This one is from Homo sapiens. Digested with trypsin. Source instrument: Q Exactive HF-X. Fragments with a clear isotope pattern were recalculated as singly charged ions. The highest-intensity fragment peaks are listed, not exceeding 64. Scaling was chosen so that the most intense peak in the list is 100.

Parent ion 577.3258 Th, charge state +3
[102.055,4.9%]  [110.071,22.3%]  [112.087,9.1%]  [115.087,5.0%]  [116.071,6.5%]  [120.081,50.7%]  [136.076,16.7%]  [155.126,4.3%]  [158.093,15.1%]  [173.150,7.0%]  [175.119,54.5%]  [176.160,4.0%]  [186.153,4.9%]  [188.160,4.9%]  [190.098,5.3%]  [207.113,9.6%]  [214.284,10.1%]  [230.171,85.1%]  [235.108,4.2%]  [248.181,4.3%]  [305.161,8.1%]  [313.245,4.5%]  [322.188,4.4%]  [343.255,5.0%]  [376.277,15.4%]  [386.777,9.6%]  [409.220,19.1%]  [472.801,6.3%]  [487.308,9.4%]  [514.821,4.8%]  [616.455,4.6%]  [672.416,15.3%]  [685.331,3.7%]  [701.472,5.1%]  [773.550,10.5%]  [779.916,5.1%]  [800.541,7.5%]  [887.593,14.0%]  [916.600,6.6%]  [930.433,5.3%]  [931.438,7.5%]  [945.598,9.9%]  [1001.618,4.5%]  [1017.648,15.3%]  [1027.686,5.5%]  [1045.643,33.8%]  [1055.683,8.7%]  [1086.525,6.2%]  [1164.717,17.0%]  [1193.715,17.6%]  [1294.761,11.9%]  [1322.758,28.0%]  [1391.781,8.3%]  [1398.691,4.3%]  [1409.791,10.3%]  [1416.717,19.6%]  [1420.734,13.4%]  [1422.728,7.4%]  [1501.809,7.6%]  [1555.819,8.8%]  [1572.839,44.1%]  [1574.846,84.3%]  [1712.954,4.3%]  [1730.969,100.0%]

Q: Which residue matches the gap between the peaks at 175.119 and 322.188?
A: The step is 147.069; phenylalanine (F) has residue mass 147.068 and matches it.

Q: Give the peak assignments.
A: 102.055 is imm. E; 112.087 is imm. R-NH3; 120.081 is imm. F; 158.093 is y1-NH3; 175.119 is y1; 230.171 is cleaved tag; 305.161 is y2-NH3; 322.188 is y2; 409.220 is y3; 472.801 is b6++; 616.455 is a2; 685.331 is y5; 701.472 is b3; 800.541 is b4; 930.433 is y8; 1017.648 is a7; 1045.643 is b7; 1086.525 is y10

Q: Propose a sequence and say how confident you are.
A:
  [TMT6plex]-GK[TMT6plex]GVGSTFESFR - near certain

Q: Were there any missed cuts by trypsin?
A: missed=1; after K2.

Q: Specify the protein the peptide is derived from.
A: PHD and RING finger domain-containing protein 1 (PHRF1, Q9P1Y6), residues 767 to 778.

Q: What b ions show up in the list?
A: b3, b4, b6 and b7.

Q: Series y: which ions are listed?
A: y1, y2, y3, y5, y8 and y10.